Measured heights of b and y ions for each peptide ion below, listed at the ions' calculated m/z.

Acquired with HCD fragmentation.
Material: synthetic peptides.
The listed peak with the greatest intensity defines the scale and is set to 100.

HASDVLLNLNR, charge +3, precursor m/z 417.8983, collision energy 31
175.119 22 y1
209.103 41 b2
289.162 17 y2
296.135 4 b3
402.246 29 y3
411.162 55 b4
510.231 92 b5
516.289 100 y4
623.315 47 b6
629.373 64 y5
736.399 3 b7
742.457 6 y6
850.442 1 b8

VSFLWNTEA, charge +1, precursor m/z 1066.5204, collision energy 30
187.108 7 b2
219.098 7 y2
320.145 19 y3
334.176 100 b3
447.260 70 b4
620.267 9 y5
633.340 51 b5
747.382 26 b6
848.430 14 b7

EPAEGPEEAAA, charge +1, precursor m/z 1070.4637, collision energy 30
227.103 99 b2
298.140 22 b3
427.182 98 b4
484.204 100 b5
581.257 15 b6
587.267 75 y6
644.289 37 y7
710.299 32 b7
773.331 9 y8
839.342 45 b8
910.379 45 b9
941.421 18 y10
981.416 18 b10

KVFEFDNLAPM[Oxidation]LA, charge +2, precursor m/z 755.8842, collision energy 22
203.139 7 y2
350.174 3 y3
375.239 1 b3
447.227 100 y4
504.282 3 b4
518.264 11 y5
532.774 1 b9^2+
581.301 3 b10^2+
651.350 3 b5
654.818 16 b11^2+
711.360 10 b12^2+
766.377 2 b6
860.418 1 y8
880.420 1 b7
993.504 10 b8
1007.487 1 y9
1064.541 76 b9
1308.629 6 b11